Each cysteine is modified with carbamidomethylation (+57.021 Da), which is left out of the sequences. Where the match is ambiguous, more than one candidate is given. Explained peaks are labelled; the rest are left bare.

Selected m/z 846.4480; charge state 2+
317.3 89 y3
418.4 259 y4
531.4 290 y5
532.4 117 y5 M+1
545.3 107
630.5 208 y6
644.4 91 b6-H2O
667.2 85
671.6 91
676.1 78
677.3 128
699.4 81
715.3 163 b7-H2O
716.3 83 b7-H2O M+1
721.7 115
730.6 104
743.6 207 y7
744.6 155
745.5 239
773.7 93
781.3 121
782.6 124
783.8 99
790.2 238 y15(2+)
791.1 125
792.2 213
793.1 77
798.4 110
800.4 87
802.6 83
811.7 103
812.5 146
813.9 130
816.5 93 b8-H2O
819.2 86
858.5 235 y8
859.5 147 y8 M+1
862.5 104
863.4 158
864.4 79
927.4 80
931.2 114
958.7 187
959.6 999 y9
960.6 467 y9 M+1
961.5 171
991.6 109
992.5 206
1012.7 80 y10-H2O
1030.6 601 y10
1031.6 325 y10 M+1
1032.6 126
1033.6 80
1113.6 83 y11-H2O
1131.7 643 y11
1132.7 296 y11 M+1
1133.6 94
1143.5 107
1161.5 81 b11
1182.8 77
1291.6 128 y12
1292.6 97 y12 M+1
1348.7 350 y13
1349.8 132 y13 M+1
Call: LTEGCTATDLVLTVAK
How sure: 99%
Mods: only the fixed ones | Elemental formula: C72H126N18O26S | Calculated mass: 1690.8811 Da | Share of listed intensity explained: 59% | Cleavages seen: 12 of 15 | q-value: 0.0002 | Protein: Aconitate hydratase (TCDM_02343, V5B6G9)

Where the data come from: Species sampled: Trypanosoma cruzi Dm28c. The sample: strain: Dm28c; genotype: wild type. The proteins underwent trypsin digestion. The instrument used was LTQ Orbitrap XL ETD. Fragment m/z values are accurate only to about 0.5.